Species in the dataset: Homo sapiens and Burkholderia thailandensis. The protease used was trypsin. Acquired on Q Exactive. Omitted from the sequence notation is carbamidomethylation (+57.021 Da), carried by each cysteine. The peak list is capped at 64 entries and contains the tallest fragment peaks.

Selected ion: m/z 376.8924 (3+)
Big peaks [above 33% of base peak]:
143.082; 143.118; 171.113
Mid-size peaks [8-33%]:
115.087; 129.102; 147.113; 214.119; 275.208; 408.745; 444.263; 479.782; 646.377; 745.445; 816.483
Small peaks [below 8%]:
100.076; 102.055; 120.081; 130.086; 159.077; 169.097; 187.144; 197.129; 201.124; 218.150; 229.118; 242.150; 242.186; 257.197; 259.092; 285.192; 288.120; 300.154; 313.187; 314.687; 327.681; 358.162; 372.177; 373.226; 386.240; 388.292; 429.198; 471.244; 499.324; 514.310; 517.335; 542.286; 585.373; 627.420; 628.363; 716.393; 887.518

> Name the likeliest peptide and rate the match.
AVAAAVEELKK [99%]

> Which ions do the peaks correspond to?
- 147.113: y_1
- 275.208: y_2
- 388.292: y_3
- 517.335: y_4
- 646.377: y_5
- 745.445: y_6
- 373.226: y_6^2+
- 816.483: y_7
- 408.745: y_7^2+
- 887.518: y_8
- 444.263: y_8^2+
- 479.782: y_9^2+
- 171.113: b_2
- 242.150: b_3
- 313.187: b_4
- 129.102: y_1-H2O
- 130.086: y_1-NH3
- 257.197: y_2-H2O
- 499.324: y_4-H2O
- 628.363: y_5-H2O
- 314.687: y_5-H2O^2+
- 143.118: a_2
- 285.192: a_4
- 115.087: AA-CO internal
- 143.082: AA internal
- 201.124: VE-CO internal
- 214.119: AAA internal
- 229.118: VE internal
- 242.186: LK internal
- 259.092: EE internal
- 300.154: AVE internal
- 358.162: VEE internal
- 372.177: EEL internal
- 429.198: AVEE internal
- 471.244: VEEL internal
- 102.055: immonium E

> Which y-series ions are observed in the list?
y1, y2, y3, y4, y5, y6, y7, y8 and y9.